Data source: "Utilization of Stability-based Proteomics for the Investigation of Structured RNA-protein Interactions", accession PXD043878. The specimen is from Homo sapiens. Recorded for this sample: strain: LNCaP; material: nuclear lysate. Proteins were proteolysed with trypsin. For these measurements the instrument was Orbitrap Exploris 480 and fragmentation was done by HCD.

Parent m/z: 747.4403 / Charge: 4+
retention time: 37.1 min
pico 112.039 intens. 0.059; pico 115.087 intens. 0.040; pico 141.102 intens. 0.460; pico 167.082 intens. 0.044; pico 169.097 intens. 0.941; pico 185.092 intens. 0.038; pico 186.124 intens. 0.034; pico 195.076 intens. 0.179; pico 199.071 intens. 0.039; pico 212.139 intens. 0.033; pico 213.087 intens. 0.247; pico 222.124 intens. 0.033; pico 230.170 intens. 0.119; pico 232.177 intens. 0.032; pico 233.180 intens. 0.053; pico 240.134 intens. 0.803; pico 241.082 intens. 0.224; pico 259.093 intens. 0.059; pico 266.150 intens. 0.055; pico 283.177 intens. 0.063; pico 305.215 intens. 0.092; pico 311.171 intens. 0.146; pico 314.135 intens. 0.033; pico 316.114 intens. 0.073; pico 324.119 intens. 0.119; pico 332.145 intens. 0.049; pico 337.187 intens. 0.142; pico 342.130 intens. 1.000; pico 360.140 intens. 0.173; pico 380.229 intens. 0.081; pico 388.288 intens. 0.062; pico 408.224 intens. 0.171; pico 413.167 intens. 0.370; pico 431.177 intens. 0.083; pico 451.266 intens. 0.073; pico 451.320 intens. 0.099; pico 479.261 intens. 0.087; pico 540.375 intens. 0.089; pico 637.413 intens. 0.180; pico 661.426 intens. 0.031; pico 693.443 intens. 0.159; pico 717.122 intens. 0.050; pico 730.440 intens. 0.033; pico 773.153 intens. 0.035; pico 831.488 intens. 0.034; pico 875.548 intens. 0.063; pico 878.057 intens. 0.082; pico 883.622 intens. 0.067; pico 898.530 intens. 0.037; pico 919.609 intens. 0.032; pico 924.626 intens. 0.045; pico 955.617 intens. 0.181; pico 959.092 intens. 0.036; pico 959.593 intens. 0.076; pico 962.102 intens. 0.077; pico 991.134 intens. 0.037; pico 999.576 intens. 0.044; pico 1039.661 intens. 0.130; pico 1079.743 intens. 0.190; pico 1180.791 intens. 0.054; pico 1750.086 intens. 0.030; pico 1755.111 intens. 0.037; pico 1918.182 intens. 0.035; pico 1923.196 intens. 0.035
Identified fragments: y1 +K(tmtpro) at 451.32 | y2 +K(tmtpro) at 883.62 | y4 +PV at 1079.74 | y4^2 at 540.38 | y5 +T at 1180.79 | y9^2 at 955.62 | y9^3 at 637.41 | y10^2 +A at 991.13 | y11^2 +P at 1039.66 | y11^3 at 693.44 | y12^3 +A at 717.12 | y14^3 +PA at 773.15 | b2 +(ac)-SE at 259.09 | b3 +T at 360.14 | b4 +A at 431.18 | b2-18 at 241.08 | b3-18 at 342.13 | b4-18 at 413.17 | a3 at 332.15 | int. APA at 240.13 | int. PAP at 266.15 | int. APAA at 311.17 | int. PAAP at 337.19 | int. PAAPA at 408.22 | int. PAAPAA at 479.26 | int. PAEK(tmtpro) at 730.44 | int. PAEK(tmtpro)T at 831.49 | int. PAPAEK(tmtpro) at 898.53 | whole tag at 305.22
Best match: (ac)-SETAPAAPAAPAPAEK(tmtpro)TPVK(tmtpro)K(tmtpro) [very strong]
Modified residues: acetylation on the N-terminus, a TMTpro tag on K16, a TMTpro tag on K20 and a TMTpro tag on K21; Elemental formula: C116[13C]21H227N27[15N]6O39; Calculated mass: 2985.7321 Da; Intensity explained: 58%; Cleavages seen: 12 of 20; Protein's organism: Homo sapiens; Measured neutral mass: 2985.732 Da